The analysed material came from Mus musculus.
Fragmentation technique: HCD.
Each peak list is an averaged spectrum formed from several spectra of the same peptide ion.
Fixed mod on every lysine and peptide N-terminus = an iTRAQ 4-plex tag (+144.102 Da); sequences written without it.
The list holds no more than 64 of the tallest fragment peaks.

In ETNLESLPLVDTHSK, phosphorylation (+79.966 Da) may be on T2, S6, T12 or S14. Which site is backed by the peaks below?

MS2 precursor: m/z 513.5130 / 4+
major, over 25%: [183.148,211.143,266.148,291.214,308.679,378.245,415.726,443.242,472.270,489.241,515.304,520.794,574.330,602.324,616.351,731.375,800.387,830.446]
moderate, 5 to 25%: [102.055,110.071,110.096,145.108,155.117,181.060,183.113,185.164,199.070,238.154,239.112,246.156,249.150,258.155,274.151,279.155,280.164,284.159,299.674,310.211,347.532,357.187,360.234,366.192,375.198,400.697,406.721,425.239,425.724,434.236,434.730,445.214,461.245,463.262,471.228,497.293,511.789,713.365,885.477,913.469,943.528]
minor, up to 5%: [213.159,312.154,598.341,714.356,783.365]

The site is S6, that is, ETNLES(+79.97)LPLVDTHSK. Putting the modification on S6 matches b2 at 375.198, b3 at 489.241 and b4 at 602.324; putting it on T2 does not. The observation of y6^2 at 415.726, y8^2 at 520.794 and y4 at 616.351 is consistent with S6 and inconsistent with T12. S6, not S14, is consistent with y2 at 378.245, y6^2 at 415.726 and y8^2 at 520.794.

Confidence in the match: 0.99
Peak identities: 291.214 y1 +K, 378.245 y2 +S, 515.304 y3 +H, 258.155 y3^2, 616.351 y4 +T, 308.679 y4^2, 366.192 y5^2 +D, 830.446 y6 +V, 415.726 y6^2, 943.528 y7 +L, 472.270 y7^2, 520.794 y8^2 +P, 347.532 y8^3, 274.151 b1 +E, 375.198 b2 +T, 489.241 b3 +N, 602.324 b4 +L, 360.234 y2-H2O, 497.293 y3-H2O, 249.150 y3-H2O^2, 598.341 y4-H2O, 299.674 y4-H2O^2, 406.721 y6-H2O^2, 463.262 y7-H2O^2, 511.789 y8-H2O^2, 357.187 b2-H2O, 471.228 b3-H2O, 800.387 b6-H3PO4, 913.469 b7-H3PO4, 246.156 a1, 461.245 a3, 574.330 a4, 183.148 LP-CO internal, 185.164 LV-CO internal, 211.143 LP internal, 213.159 LV internal, 239.112 TH internal, 310.211 PLV internal, 425.239 PLVD internal, 102.055 imm. E, 110.071 imm. H, 145.108 cleaved tag